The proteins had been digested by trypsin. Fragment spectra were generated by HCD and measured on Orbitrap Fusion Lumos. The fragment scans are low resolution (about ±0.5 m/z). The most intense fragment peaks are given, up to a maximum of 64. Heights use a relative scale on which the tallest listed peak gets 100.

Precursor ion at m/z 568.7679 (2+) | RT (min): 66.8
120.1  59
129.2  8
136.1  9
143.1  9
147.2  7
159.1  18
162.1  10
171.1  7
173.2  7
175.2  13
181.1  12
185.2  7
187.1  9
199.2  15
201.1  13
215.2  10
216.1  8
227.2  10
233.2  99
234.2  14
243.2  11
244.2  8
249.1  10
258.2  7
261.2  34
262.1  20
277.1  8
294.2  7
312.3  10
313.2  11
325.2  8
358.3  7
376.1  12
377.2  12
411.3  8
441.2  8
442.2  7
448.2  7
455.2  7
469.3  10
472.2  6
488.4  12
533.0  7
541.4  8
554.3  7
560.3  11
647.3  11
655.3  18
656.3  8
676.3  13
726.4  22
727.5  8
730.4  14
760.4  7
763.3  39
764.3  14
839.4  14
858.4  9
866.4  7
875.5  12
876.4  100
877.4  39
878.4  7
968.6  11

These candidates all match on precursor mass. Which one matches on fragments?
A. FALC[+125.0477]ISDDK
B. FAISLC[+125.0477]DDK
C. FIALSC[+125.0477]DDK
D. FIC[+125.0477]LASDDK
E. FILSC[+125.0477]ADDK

E = FILSC[+125.0477]ADDK.

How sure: confident, 99%
Fragment matches:
876.4	y7
233.2	a2
877.4	y7 iso1
763.3	y6
261.2	b2
262.1	y2
764.3	y6 iso1
676.3	y5
377.2	y3
875.5	b7
243.2	b2-H2O
129.2	y1-H2O
448.2	y4
760.4	b6
147.2	y1